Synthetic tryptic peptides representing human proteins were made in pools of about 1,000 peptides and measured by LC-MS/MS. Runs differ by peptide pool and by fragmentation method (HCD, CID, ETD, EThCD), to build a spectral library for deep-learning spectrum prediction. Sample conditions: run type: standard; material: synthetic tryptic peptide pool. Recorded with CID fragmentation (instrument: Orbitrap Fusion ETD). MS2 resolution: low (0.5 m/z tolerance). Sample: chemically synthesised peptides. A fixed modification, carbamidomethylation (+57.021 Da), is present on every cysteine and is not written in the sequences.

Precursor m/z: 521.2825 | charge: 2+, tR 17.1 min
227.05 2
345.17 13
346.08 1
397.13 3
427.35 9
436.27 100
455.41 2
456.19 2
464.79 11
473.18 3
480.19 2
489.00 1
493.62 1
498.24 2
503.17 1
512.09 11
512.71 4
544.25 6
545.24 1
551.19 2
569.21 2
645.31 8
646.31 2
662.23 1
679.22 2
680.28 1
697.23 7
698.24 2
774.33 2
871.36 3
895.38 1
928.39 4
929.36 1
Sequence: LGPETAQPTK (prob. 0.99)
Elemental formula: C45H76N12O16 | Calculated monoisotopic mass: 1040.5502 Da | Error: +0.2 ppm | Backbone bonds with an ion: 8 of 9 | Precursor neutral mass: 1040.550 Da | Cleavage: one end was not made by the enzyme
Interpreted peaks: 345.17 (y3), 473.18 (y4), 544.25 (y5), 645.31 (y6), 774.33 (y7), 871.36 (y8), 436.27 (y8^2), 928.39 (y9), 464.79 (y9^2), 397.13 (b4), 569.21 (b6), 697.23 (b7), 895.38 (b9), 427.35 (y8-H2O^2), 480.19 (b5-H2O), 679.22 (b7-H2O), 512.09 (precursor-H2O^2), 545.24 (y5 iso1), 646.31 (y6 iso1), 698.24 (b7 iso1), 929.36 (y9 iso1)